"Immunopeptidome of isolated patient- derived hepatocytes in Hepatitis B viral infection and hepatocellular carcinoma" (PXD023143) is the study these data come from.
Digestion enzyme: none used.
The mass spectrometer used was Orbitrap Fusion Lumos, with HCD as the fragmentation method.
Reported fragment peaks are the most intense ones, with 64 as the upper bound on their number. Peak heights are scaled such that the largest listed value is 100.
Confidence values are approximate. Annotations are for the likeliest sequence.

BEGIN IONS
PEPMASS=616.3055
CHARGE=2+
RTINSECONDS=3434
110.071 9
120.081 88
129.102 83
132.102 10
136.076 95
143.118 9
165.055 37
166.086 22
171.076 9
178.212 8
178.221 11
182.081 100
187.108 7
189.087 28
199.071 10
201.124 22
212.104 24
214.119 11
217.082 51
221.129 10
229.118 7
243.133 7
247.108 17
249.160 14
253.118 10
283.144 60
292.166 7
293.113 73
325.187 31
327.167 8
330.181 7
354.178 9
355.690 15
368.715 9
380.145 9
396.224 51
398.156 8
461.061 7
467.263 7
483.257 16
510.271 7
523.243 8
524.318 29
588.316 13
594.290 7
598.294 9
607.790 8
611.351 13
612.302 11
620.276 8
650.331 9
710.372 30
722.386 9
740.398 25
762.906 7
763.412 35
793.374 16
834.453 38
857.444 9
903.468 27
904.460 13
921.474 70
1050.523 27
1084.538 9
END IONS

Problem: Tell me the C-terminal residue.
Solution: Residue: tyrosine (Y).

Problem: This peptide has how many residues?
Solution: A total of 10 residues.

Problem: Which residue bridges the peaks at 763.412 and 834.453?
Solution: The spacing comes out at 71.041. That corresponds to alanine (A), residue mass 71.037.

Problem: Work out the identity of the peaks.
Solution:
182.08  y(1) +Y
398.16  y(3) +SE
793.37  y(7)
1084.54  y(9) +YK
650.33  b(5)
763.41  b(6) +L
834.45  b(7) +A
1050.52  b(9) +SE
293.11  y(2)-H2O
380.15  y(3)-H2O
903.47  b(8)-H2O
904.46  b(8)-NH3
283.14  a(2)
607.79  parent-NH3 2+
189.09  int SE-CO
199.07  int SE-H2O
212.10  int PN
217.08  int SE
292.17  int YK
325.19  int PNL
396.22  int PNLA
483.26  int PNLAS
612.30  int PNLASE
120.08  imm F
136.08  imm Y

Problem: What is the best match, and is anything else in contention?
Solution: FYKPNLASEY
P(correct): 99%
Also possible: none

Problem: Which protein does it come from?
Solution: Hydroxymethylglutaryl-CoA synthase, mitochondrial (HMGCS2, P54868), residues 241 to 250.

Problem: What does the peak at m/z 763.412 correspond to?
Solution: m/z 763.412 is b(6): the first 6 residues (FYKPNL), charge 1+.